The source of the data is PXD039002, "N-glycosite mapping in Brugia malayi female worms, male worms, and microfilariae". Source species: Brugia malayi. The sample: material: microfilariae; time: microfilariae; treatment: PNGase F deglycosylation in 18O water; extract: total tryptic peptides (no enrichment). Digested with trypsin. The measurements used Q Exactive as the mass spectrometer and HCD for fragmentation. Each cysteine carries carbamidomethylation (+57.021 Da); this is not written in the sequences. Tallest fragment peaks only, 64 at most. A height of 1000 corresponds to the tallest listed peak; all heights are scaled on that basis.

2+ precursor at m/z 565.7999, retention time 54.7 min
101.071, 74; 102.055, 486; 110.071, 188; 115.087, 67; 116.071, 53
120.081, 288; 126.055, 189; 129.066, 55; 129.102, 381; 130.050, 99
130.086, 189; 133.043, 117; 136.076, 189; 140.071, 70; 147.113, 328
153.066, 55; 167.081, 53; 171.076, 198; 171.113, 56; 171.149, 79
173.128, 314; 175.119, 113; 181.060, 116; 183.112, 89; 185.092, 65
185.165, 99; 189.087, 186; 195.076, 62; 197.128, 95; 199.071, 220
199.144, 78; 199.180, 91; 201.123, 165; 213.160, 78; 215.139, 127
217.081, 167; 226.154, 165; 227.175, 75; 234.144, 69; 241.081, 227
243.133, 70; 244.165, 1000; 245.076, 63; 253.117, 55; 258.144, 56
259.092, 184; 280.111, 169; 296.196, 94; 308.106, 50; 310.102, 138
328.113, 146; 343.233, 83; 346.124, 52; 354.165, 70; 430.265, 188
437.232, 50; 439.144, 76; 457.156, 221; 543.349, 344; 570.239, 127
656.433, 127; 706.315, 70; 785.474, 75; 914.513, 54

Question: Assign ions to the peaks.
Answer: a1+ 102.055 | y1-H2O+ 129.102 | y1-NH3+ 130.086 | y1+ 147.113 | internal LS-CO 173.128 | internal LS-H2O 183.112 | a2+ 189.087 | internal VP 197.128 | b2-H2O+ 199.071 | internal IL-CO 199.180 | internal LS 201.123 | internal EI-CO 215.139 | b2+ 217.081 | y2-H2O+ 226.154 | internal IL 227.175 | internal EE-H2O 241.081 | internal EI 243.133 | y2+ 244.165 | internal EE 259.092 | b3-H2O+ 328.113 | y3+ 343.233 | b3+ 346.124 | y4+ 430.265 | b4-H2O+ 457.156 | y5+ 543.349 | b5-H2O+ 570.239 | y6+ 656.433 | y7+ 785.474 | y8+ 914.513

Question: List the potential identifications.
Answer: ESEEILSVPK
ID confidence: high, 99%

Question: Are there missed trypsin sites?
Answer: There are none.

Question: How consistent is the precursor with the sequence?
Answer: The m/z calculates to 565.8006, so the error is -1.3 ppm.